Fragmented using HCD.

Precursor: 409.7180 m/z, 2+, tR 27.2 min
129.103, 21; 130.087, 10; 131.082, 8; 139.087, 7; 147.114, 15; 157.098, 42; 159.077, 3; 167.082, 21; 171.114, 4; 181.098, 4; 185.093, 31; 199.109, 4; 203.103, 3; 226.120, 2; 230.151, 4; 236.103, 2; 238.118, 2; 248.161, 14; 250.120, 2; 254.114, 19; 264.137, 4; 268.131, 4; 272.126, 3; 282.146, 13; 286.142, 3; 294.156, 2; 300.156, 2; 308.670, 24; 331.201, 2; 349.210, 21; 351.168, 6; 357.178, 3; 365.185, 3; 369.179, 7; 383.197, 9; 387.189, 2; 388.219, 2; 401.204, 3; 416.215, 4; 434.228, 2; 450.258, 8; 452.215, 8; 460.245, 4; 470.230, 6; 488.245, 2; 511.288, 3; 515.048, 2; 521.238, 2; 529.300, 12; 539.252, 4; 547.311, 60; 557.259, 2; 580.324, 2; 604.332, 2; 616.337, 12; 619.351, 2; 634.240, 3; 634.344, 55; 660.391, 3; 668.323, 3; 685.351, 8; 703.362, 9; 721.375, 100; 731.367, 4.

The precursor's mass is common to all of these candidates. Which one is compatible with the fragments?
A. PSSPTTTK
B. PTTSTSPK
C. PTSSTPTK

A, i.e. PSSPTTTK. How many b and y ions match? 11 for A, 7 for B and 5 for C.

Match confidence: 99%
Interpreted peaks: 721.38 is y_7, 547.31 is y_5, 634.34 is y_6, 157.10 is a_2, 185.09 is b_2, 308.67 is y_6-H2O^2, 167.08 is b_2-H2O, 349.21 is y_3, 129.10 is y_1-H2O, 254.11 is b_3-H2O, 147.11 is y_1, 248.16 is y_2, 282.15 is internal PTT-H2O, 616.34 is y_6-H2O, 529.30 is y_5-H2O, 130.09 is y_1-NH3, 703.36 is y_7-H2O, 452.22 is b_5-H2O, 450.26 is y_4, 369.18 is b_4, 351.17 is b_4-H2O, 470.23 is b_5, 199.11 is internal PT, 181.10 is internal PT-H2O, 268.13 is internal SPT-H2O, 171.11 is internal PT-CO, 230.15 is y_2-H2O, 286.14 is internal SPT, 272.13 is b_3, 203.10 is internal TT, 401.20 is precursor-NH3^2, 331.20 is y_3-H2O, 300.16 is internal PTT, 387.19 is internal SPTT